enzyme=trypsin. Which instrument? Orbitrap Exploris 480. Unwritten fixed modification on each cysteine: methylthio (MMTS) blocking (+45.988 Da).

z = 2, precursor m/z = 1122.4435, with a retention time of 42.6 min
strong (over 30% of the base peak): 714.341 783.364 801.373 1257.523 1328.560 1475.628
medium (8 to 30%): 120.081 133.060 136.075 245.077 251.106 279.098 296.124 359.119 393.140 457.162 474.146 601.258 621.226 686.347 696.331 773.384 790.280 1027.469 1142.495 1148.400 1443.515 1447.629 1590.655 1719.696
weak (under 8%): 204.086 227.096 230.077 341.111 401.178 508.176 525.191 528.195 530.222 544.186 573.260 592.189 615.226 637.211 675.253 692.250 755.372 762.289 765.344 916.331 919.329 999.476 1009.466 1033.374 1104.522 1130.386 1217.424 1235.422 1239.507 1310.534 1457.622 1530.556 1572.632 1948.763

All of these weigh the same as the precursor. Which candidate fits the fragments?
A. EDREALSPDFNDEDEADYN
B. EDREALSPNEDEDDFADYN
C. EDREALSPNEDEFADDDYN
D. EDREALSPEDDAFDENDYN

D, peptide EDREALSPEDDAFDENDYN.

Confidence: 99%
Fragment assignments: 801.373 b7 | 714.341 b6 | 1257.523 b11 | 1328.560 b12 | 1475.628 b13 | 783.364 b7-H2O | 136.075 imm(Y) | 1142.495 b10 | 1590.655 b14 | 296.124 y2 | 1027.469 b9 | 686.347 a6 | 601.258 b5 | 474.146 internal DEND | 1447.629 a13 | 773.384 a7 | 133.060 y1 | 1443.515 y12 | 279.098 y2-NH3 | 393.140 y3-H2O | 1719.696 b15 | 120.081 imm(F) | 245.077 b2 | 696.331 b6-H2O | 359.119 internal DEN | 1457.622 b13-H2O | 1239.507 b11-H2O | 230.077 internal ND | 341.111 internal DEN-H2O | 528.195 internal PEDDA | 530.222 b4 | 637.211 y5-NH3 | 1948.763 b17 | 1572.632 b14-H2O | 573.260 a5 | 401.178 b3 | 525.191 y4 | 999.476 a9 | 916.331 y7 | 1530.556 y13 | 1009.466 b9-H2O | 1217.424 y10